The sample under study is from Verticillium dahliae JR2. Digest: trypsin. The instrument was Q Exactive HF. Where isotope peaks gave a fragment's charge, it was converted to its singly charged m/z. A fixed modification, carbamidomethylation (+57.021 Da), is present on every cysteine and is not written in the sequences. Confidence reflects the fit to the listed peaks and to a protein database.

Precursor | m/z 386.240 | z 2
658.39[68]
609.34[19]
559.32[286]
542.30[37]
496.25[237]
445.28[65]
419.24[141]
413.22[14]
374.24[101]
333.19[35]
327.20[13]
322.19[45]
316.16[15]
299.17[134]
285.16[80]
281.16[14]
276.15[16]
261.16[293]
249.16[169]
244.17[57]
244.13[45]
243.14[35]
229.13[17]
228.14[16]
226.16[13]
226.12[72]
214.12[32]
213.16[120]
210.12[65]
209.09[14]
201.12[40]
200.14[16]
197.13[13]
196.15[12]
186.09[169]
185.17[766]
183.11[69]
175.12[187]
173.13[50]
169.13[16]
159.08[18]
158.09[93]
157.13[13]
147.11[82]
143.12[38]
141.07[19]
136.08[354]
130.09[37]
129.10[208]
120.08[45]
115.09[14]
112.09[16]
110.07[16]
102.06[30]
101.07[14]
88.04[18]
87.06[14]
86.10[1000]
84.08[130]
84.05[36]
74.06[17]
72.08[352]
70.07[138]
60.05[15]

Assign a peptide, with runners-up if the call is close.
LVNALNK 99%

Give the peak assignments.
y1 = 147.11, y2 = 261.16, y3 = 374.24, y4 = 445.28, y5 = 559.32, y6 = 658.39, b2 = 213.16, b3 = 327.20, y1-H2O = 129.10, y1-NH3 = 130.09, y2-H2O = 243.14, y2-NH3 = 244.13, y5-NH3 = 542.30, a2 = 185.17, internal NA-CO = 158.09, internal NA = 186.09, internal LN-CO = 200.14, internal VN = 214.12, internal LN = 228.14, internal VNA = 285.16, internal NAL = 299.17, internal NALN = 413.22, imm(V) = 72.08, imm(K-NH3) = 84.08, imm(L/I) = 86.10, imm(N) = 87.06

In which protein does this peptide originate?
DUF1687 domain-containing protein (BJF96_g8773, A0A2J8F9H1), residues 134 to 140.

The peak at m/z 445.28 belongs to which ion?
Ion y4 is the peak at m/z 445.28: the last 4 residues (ALNK), charge 1+.